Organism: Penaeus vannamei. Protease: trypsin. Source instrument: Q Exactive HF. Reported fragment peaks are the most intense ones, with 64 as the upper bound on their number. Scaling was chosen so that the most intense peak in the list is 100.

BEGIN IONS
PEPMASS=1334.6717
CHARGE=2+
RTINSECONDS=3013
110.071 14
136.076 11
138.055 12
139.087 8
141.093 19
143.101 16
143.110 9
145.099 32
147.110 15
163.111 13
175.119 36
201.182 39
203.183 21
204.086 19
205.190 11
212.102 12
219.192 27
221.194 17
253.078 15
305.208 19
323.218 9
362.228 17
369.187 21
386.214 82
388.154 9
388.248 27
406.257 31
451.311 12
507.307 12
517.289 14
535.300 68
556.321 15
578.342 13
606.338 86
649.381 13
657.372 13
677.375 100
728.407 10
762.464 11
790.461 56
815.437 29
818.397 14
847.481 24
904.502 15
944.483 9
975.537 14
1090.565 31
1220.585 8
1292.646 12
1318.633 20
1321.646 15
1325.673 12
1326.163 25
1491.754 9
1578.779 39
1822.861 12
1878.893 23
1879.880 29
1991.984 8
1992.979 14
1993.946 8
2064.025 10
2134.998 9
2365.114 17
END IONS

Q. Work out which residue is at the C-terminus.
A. Arginine [R].

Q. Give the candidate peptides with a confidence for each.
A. (itraq8)-TEAALGGADSGLTEFESATGIPNR
Confidence: 99%
Other candidates: none close

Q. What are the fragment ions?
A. 175.119 is y1, 212.102 is internal-PN, 369.187 is y3-NH3, 386.214 is y3, 406.257 is b1, 507.307 is a2, 517.289 is b2-H2O, 535.300 is b2, 556.321 is y5, 578.342 is a3, 606.338 is b3, 649.381 is a4, 657.372 is y6, 677.375 is b4, 728.407 is y7, 762.464 is a5, 790.461 is b5, 815.437 is y8, 847.481 is b6, 904.502 is b7, 944.483 is y9, 975.537 is b8, 1090.565 is b9, 1220.585 is y11, 1321.646 is y12, 1325.673 is precursor-H2O++, 1326.163 is precursor-NH3++, 1491.754 is y14, 1578.779 is y15, 1878.893 is y19, 1991.984 is y20, 1992.979 is y20 13C, 1993.946 is b18-H2O

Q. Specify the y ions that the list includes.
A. y1, y3, y5, y6, y7, y8, y9, y11, y12, y14, y15, y19 and y20.

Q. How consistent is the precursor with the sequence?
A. The theoretical value, m/z 1334.6720, yields a relative error of -0.2 ppm.

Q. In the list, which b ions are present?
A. b1, b2, b3, b4, b5, b6, b7, b8 and b9.